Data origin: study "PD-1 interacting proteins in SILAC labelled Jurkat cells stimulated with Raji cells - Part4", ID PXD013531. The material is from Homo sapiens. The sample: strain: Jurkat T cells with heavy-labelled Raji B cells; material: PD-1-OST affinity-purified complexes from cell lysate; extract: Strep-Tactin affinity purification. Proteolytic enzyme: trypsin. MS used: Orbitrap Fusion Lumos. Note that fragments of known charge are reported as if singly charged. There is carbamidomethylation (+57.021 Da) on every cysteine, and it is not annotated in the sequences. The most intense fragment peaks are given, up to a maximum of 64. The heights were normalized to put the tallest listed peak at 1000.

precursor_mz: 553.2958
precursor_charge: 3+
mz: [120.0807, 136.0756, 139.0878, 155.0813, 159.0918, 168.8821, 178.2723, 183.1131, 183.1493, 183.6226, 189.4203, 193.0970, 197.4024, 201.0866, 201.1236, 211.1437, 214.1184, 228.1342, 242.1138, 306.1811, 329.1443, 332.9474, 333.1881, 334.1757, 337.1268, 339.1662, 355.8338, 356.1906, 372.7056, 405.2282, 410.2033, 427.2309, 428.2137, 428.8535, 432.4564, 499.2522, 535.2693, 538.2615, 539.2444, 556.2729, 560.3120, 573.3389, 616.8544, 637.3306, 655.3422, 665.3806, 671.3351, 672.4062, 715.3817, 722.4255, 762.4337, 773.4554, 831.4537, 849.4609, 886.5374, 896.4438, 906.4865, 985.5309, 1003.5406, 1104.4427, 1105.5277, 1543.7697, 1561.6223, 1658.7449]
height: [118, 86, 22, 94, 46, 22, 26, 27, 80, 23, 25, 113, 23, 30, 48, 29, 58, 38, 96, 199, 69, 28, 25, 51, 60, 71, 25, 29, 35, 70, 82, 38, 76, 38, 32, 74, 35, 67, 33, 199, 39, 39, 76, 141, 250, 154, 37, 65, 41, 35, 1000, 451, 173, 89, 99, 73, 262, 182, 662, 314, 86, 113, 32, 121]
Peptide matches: {"QVQAEVPGSPIFVMR": 0.99}
Modified residues: none
Mass error: -0.1 ppm
Share of listed intensity explained: 62%
Bonds covered: 10 of 14
Protein: Acetyl-CoA carboxylase 1 (ACACA, Q13085)
Residues: 336-350
Marked peaks: y3 = 405.2282, y5 = 665.3806, y6 = 762.4337, y7 = 849.4609, y8 = 906.4865, y9 = 1003.5406, b2 = 228.1342, b3 = 356.1906, b4 = 427.2309, b5 = 556.2729, b6 = 655.3422, b9 = 896.4438, y4-17 = 535.2693, y7-18 = 831.4537, y9-18 = 985.5309, b3-17 = 339.1662, b4-17 = 410.2033, b5-18 = 538.2615, b5-17 = 539.2444, b6-18 = 637.3306, int PG = 155.0813, int PI-28 = 183.1493, int AE = 201.0866, int PI = 211.1437, int PGS = 242.1138, int QAE = 329.1443, int VQAE = 428.2137, imm F = 120.0807